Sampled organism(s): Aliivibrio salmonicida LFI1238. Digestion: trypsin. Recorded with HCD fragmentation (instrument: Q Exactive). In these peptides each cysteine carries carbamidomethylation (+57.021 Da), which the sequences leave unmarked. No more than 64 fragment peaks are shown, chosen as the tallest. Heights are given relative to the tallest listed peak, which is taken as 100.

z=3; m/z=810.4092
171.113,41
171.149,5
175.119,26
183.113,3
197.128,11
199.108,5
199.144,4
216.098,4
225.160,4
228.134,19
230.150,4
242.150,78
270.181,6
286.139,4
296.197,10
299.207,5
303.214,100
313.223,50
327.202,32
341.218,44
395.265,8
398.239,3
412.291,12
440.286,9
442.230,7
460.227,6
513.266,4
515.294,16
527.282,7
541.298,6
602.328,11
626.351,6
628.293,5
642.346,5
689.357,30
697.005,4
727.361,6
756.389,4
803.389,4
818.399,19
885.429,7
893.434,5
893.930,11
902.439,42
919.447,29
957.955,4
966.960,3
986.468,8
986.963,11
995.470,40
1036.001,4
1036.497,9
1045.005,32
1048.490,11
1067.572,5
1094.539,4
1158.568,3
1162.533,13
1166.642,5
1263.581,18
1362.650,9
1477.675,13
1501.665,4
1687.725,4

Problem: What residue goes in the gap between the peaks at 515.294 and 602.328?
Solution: The gap equals 87.034 and corresponds to serine (S), which has a residue mass of 87.032.

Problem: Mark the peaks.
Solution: 303.21 y2 | 242.15 b3 | 313.22 a4 | 341.22 b4 | 902.44 y16^2+ | 171.11 b2 | 995.47 y18^2+ | 327.20 internal PTK | 1045.01 y19^2+ | 689.36 y6 | 919.45 y8 | 175.12 y1 | 818.40 y7 | 228.13 internal GAV | 1263.58 y11 | 515.29 y4 | 1162.53 y10 | 1477.68 y13 | 412.29 a5 | 893.93 y16-NH3^2+ | 602.33 y5 | 986.96 y18-NH3^2+ | 1048.49 y9 | 440.29 b5 | 1036.50 y19-NH3^2+ | 1362.65 y12 | 986.47 y18-H2O^2+ | 442.23 internal PTKD | 270.18 internal AVV | 541.30 internal PTKDV | 626.35 b7 | 460.23 y8^2+ | 1067.57 b11 | 642.35 internal PTKDVT | 1166.64 b12 | 893.43 y16-H2O^2+ | 199.11 internal PT | 171.15 internal VV-CO | 1094.54 y20^2+ | 803.39 y14^2+ | 1036.00 y19-H2O^2+ | 286.14 internal VGE | 216.10 internal TN | 199.14 internal VV | 230.15 internal TK | 966.96 y17^2+ | 1158.57 y22^2+

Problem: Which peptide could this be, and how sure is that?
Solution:
1. LGAVVGEPTKDVTNETESSPDKR [very high, 99%]

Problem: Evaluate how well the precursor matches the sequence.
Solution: Calculation gives m/z 810.4100, hence an error of -1.0 ppm.